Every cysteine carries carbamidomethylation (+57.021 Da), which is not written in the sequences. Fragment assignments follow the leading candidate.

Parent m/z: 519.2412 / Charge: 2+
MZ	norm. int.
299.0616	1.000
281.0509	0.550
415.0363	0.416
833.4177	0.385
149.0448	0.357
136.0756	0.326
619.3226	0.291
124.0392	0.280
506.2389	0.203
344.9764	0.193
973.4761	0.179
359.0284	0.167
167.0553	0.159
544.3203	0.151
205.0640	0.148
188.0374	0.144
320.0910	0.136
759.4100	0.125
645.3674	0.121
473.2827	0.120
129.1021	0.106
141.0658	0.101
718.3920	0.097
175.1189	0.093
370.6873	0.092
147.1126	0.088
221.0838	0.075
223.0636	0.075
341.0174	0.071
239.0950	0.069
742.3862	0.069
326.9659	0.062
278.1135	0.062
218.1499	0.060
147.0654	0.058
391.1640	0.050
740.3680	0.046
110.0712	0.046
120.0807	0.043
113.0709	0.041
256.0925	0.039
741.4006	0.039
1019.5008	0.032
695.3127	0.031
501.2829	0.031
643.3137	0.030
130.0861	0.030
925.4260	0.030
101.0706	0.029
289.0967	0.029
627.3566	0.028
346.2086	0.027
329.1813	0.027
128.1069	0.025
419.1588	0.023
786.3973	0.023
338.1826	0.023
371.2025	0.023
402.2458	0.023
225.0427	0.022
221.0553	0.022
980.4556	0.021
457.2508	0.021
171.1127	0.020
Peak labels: y7 at 833.42, y5 at 619.32, y4 at 506.24, b2 at 205.06, b3 at 320.09, y1-H2O at 129.10, b2-CH4SO at 141.07, y6 at 718.39, y1 at 147.11, y2 at 218.15, a4 at 391.16, b3-CH4SO at 256.09, y1-NH3 at 130.09, imm(Q) at 101.07, y3 at 346.21, y3-NH3 at 329.18, b4 at 419.16, y8 at 980.46
Candidate: GM[Oxidation]DVICQAK
Confidence in the match: very strong
Mods: oxidation on M2 | Elemental formula: C41H72N12O15S2 | Precursor error: -0.3 ppm | Matched intensity: 25% | Bond coverage: 8 of 8 | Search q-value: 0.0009 | Neutral mass: 1036.468 Da

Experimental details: Origin (species): Nicotiana benthamiana. Sample details: material: leaf nuclear fractions and isolated Cajal bodies; extract: fluorescence-activated sorted nuclei and particles, crosslink reversed; method: label-free, Orbitrap Exploris 480, top20 HCD; pooled peak list. Cleavage enzyme: trypsin. These are deconvoluted peaks, so an ion of higher charge, the precursor included, can appear at its 1+ m/z.